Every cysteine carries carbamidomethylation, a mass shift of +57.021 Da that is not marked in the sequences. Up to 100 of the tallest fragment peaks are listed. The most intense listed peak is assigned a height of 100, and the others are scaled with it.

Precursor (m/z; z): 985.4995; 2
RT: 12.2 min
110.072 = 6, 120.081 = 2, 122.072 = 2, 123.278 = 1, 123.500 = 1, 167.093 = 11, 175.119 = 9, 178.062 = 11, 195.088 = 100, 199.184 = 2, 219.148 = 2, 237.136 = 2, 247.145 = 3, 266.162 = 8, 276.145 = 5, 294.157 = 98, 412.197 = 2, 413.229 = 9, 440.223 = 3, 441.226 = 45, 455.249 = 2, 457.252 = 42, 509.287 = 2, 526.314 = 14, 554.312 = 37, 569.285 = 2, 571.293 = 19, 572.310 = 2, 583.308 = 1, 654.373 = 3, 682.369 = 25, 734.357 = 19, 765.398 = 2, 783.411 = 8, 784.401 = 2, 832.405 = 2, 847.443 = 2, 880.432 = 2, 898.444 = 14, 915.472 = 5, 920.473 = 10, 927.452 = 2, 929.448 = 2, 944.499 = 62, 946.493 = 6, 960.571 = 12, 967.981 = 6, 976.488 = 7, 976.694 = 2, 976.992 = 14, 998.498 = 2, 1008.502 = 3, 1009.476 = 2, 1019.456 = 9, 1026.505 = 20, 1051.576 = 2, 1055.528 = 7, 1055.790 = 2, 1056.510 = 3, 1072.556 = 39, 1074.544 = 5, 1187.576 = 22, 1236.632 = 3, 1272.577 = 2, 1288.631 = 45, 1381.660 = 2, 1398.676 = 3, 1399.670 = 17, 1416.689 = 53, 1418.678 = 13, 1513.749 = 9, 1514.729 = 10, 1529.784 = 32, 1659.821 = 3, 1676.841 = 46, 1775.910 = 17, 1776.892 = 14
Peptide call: (+43.01)-HLFLQTDQPIYNPGQR [0.99]
Precursor mass error: +1.9 ppm | Matched intensity: 74% | Precursor neutral mass: 1968.984 Da
Identified fragments:
294.157: b2
944.499: y8
1416.689: y12
1676.841: y14
1288.631: y11
441.226: b3
457.252: y4
1072.556: y9
554.312: b4
1529.784: y13
682.369: b5
1187.576: y10
1026.505: b8
571.293: y5
734.357: y6
1399.670: y12-NH3
898.444: b7
976.992: prec-NH3++
526.314: a4
1513.749: b12
175.119: y1
413.229: a3
266.162: a2
783.411: b6
1055.528: y9-NH3
976.488: prec-H2O++
110.072: immonium H
276.145: b2-H2O
1659.821: y14-NH3
440.223: y4-NH3
1236.632: b10
1398.676: y12-H2O
1008.502: b8-H2O
654.373: a5
1009.476: b8-NH3
120.081: immonium F
847.443: y7
765.398: y13++
880.432: b7-H2O

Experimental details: Species: Homo sapiens. For these spectra the fragmentation method was HCD.